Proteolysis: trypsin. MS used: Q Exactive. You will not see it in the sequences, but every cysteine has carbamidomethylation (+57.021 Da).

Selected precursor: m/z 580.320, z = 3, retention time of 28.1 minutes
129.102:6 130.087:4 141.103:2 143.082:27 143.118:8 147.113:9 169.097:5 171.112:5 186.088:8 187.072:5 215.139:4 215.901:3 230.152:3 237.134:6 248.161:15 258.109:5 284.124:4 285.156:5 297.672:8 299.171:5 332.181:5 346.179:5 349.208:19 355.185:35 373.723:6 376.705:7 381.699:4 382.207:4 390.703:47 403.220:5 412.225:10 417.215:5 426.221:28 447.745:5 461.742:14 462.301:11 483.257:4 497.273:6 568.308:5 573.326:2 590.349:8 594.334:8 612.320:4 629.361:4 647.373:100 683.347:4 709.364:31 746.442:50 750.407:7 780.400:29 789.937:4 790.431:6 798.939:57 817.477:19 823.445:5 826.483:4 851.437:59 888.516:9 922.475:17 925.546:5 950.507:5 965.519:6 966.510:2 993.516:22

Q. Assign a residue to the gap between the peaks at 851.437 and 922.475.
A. The difference is 71.038, which corresponds to alanine (A), residue mass 71.037.

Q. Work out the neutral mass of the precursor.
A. Take the m/z, subtract 1.00728, multiply what remains by 3, and you get 1737.938 Da.

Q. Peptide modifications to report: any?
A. No, none to report.

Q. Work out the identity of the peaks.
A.
y1 +K	147.113
y2 +T	248.161
y3 +T	349.208
y5 +QL	590.349
y6 +G	647.373
y7 +V	746.442
y7++	373.723
y8 +A	817.477
y9 +A	888.516
y15++	750.407
y16++ +P	798.939
b2 +AA	143.082
b9	851.437
b9++	426.221
b10 +A	922.475
b10++	461.742
b11 +A	993.516
y1-H2O	129.102
y1-NH3	130.087
y2-H2O	230.152
y3-NH3	332.181
y5-NH3	573.326
y6-H2O	629.361
y16-H2O++	789.937
y16-NH3++	790.431
b9-H2O++	417.215
a9	823.445
a11	965.519
AP-CO internal	141.103
AV-CO internal	143.118
AP internal	169.097
AV internal	171.112
GQ internal	186.088
AD internal	187.072
LT internal	215.139
ADA internal	258.109
PAD internal	284.124
VGQ internal	285.156
GQL internal	299.171
PTRAPA internal	594.334

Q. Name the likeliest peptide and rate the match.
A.
1. AAPTRAPADAAVGQLTTK - 0.90
2. AAPTRAPDAAAVGQLTTK - 0.10
These differ by one swap of neighbours.

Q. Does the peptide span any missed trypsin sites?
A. n = 1; after R5.

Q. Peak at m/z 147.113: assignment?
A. That peak, m/z 147.113, is y1: the last residue (K), charge 1+.

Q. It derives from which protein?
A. Carnitine O-acetyltransferase (FRAAL1805, Q0RPS4), residues 231 to 248.

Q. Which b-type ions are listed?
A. b2, b9, b10 and b11.